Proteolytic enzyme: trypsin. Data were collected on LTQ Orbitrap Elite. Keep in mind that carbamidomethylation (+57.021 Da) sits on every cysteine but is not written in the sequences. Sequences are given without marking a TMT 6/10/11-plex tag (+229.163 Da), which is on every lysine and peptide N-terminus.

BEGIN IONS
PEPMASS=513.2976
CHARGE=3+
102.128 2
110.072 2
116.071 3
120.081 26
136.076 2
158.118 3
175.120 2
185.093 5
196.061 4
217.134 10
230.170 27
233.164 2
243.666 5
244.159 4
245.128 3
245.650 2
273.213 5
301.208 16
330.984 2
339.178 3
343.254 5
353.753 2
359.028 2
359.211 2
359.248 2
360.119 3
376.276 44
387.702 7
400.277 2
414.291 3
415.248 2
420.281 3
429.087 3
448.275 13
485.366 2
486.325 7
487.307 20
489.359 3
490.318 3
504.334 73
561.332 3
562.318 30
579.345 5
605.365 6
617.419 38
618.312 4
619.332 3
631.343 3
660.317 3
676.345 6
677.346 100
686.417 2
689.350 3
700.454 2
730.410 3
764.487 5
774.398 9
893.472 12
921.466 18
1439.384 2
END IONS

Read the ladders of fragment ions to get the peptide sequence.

Taking the precursor at m/z 513.2976 with its charge of 3+, we get a neutral mass of 1536.871 Da.

Beginning at water plus a proton (19.018), read the y ions from the C-terminus:
y1 376.276: +357.258 = K(+229.16)
y2 504.334: +128.058 = Q
y3 617.419: +113.085 = L/I
y4 764.487: +147.068 = F
The last y ion falls 773.39 short of MH+, which corresponds to residues not identified by this step

b ladder, read from the N-terminal end, beginning with a proton (1.007):
b1 301.208: +300.201 = A with the terminal +229.16
b2 448.275: +147.067 = F
b3 562.318: +114.043 = N
b4 677.346: +115.028 = D
b5 774.398: +97.052 = P
b6 921.466: +147.068 = F
Mass difference, last b ion to MH+ minus H2O: 598.40 = residues not identified by this step

Answer: the peptide is AFNDPFIQK, with calculated mass 1536.871 Da. The masses do not tell L from I, so that choice is not read from the ladders.

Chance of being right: 0.99
Annotation:
120.081  imm F
217.134  int PF-CO
230.170  tag ion
244.159  y2-NH3^2
245.128  int PF
273.213  a1
301.208  b1
359.248  y1-NH3
376.276  y1
420.281  a2
448.275  b2
486.325  y2-H2O
487.307  y2-NH3
504.334  y2
562.318  b3
617.419  y3
660.317  b4-NH3
677.346  b4
764.487  y4
774.398  b5
893.472  a6
921.466  b6